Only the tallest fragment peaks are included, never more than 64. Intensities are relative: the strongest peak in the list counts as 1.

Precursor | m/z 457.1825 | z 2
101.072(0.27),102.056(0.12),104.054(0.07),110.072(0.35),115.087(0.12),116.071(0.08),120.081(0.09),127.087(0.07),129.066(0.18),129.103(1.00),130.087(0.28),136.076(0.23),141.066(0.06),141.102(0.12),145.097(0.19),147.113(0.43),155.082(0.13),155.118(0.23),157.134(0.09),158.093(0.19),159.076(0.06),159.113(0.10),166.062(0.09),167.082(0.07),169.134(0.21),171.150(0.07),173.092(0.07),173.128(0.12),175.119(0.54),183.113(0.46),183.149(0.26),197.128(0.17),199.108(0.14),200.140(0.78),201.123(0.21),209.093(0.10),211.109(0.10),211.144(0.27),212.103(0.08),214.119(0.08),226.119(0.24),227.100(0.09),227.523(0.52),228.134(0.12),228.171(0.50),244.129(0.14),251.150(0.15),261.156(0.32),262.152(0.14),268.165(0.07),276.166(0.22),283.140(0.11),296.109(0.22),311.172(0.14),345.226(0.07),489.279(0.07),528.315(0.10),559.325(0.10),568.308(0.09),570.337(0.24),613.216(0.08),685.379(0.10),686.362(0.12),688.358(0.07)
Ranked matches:
1. GAATAMDC[Methylthio]K: probable
Chemical formula: C34H60N10O13S3; Theoretical neutral mass: 912.3503 Da; Mass error: +0.1 ppm; Bonds covered: 4 of 8; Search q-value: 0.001; Organism: Homo sapiens; Observed mass: 912.350 Da
Annotation: 101.072 = a2, 104.054 = immonium M, 129.066 = b2, 129.103 = y1-H2O, 130.087 = y1-NH3, 147.113 = y1, 283.140 = b4-H2O, 296.109 = y2, 613.216 = y5

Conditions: The sample was sourced from Homo sapiens. Experimental condition: strain: HEK293T; material: whole-cell lysate; extract: none (whole-cell digest); pool: Control-PEROXO and HA-PEROXO cells combined, high pH fractionated. Enzymatic digestion was performed using trypsin. Instrument used: Q Exactive HF-X.